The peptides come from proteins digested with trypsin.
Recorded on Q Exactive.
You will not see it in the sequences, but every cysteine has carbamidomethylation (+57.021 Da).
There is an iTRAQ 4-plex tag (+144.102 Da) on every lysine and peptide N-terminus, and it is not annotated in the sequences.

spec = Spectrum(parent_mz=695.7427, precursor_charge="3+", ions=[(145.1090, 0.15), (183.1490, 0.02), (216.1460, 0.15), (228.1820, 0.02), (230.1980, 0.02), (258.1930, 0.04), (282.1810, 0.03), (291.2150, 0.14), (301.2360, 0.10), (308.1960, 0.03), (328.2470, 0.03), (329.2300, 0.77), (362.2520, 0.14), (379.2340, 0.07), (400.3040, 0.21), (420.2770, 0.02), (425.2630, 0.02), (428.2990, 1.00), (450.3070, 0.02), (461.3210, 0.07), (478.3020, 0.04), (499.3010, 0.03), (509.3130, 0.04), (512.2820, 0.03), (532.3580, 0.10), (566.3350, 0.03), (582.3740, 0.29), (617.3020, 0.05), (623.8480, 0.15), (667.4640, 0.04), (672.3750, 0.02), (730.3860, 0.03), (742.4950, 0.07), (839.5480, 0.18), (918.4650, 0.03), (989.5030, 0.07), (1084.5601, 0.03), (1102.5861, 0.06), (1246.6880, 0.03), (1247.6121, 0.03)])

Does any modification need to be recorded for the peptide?
No modification to report.

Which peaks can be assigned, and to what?
intact tag at 145.1090, a1 at 230.1980, b1 at 258.1930, int(PIA) at 282.1810, y1 at 291.2150, a2 at 301.2360, int(PPI) at 308.1960, b2 at 329.2300, y2 at 362.2520, int(PPIA) at 379.2340, y7²⁺ at 420.2770, y3 at 461.3210, int(PPIAV) at 478.3020, b4-H2O at 499.3010, b7²⁺ at 509.3130, y4 at 532.3580, b8²⁺ at 566.3350, int(KDND) at 617.3020, b9²⁺ at 623.8480, b10²⁺ at 672.3750, y6 at 742.4950, y7 at 839.5480, b9 at 1246.6880

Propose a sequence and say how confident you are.
1) IASTLKDNDPPIAVAK (confidence 90%)

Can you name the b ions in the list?
b1, b2, b7, b8, b9 and b10.